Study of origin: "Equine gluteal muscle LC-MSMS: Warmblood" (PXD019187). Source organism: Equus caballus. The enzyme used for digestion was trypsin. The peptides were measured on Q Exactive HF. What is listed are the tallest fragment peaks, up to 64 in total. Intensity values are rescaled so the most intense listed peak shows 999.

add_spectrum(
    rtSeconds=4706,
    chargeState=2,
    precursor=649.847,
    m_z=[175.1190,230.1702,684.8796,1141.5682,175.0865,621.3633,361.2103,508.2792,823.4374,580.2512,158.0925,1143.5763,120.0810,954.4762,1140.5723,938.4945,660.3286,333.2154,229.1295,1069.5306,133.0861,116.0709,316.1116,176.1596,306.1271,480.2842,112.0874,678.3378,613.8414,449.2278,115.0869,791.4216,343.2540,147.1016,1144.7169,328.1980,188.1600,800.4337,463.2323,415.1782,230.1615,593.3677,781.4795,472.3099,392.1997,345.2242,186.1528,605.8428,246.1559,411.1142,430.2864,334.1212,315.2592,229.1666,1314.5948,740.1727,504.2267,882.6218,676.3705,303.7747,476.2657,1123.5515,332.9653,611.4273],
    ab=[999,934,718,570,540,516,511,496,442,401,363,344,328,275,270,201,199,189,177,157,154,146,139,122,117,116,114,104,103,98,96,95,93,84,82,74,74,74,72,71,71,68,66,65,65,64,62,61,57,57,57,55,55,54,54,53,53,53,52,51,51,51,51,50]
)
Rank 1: (tmt)-MFLWM(ox)VAR - 0.55 or (tmt)-MFLW(ox)MVAR - 0.45
What each peak is under the best match:
112.0874,immonium R-NH3
120.0810,immonium F
158.0925,y1-NH3
175.1190,y1
229.1295,y2-NH3
230.1702,whole tag
246.1559,y2
328.1980,y3-NH3
333.2154,a1
345.2242,y3
361.2103,b1
480.2842,a2
504.2267,WM(ox)VA internal
508.2792,b2
593.3677,a3
621.3633,b3
678.3378,y5
791.4216,y6
938.4945,y7
954.4762,b5